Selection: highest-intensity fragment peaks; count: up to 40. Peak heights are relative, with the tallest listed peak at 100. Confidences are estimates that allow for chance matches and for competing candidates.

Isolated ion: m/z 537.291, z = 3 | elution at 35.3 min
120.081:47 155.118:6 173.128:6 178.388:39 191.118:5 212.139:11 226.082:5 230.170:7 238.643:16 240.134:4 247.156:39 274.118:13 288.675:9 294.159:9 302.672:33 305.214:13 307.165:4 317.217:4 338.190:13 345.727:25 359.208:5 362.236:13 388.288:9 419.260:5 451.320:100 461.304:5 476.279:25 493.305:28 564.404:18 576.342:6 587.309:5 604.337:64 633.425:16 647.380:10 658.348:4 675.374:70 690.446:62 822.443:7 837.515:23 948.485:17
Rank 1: [+304.2071]-GNQAFGS[+79.9663]LK[+304.2071] - 99%
Molecular formula: C56[13C]14H115N14[15N]4O22P; Calculated monoisotopic mass: 1608.8522 Da; Cleavages seen: 7 of 8; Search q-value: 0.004; Protein match: Sciellin (Scel, Q9EQG3); Position in protein: 281-289; Organism: Mus musculus; Order not shown by the fragments: G6-S7
What each peak is: 451.320 = y1, 675.374 = b4, 604.337 = b3, 690.446 = y4-H3PO4, 120.081 = F immonium, 476.279 = b2, 345.727 = y4-H3PO4++, 837.515 = y5-H3PO4, 564.404 = y2, 948.485 = b7-H3PO4, 633.425 = y3-H3PO4, 362.236 = b1, 305.214 = intact tag, 647.380 = a4, 822.443 = b5, 576.342 = a3, 419.260 = y5-H3PO4++, 587.309 = b3-NH3, 317.217 = y3-H3PO4++, 658.348 = b4-NH3

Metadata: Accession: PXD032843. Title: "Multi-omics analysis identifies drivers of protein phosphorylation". Source species: Mus musculus. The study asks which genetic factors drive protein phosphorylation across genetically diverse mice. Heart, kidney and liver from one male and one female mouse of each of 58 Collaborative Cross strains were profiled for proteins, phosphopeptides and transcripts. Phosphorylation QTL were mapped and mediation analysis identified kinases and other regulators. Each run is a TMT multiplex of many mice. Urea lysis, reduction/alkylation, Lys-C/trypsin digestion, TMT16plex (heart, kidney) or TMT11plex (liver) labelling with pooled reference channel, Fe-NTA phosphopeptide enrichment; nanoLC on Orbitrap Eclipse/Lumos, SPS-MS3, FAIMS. Sample conditions: strain: Collaborative Cross strains (mixed in multiplex); material: kidney; treatment: fasted 6 hours; extract: Fe-NTA phosphopeptide enrichment; multiplexed samples: male and female mice of 58 Collaborative Cross strains plus pooled reference. Cleavage enzyme: Lys-C. Dissociation method: HCD.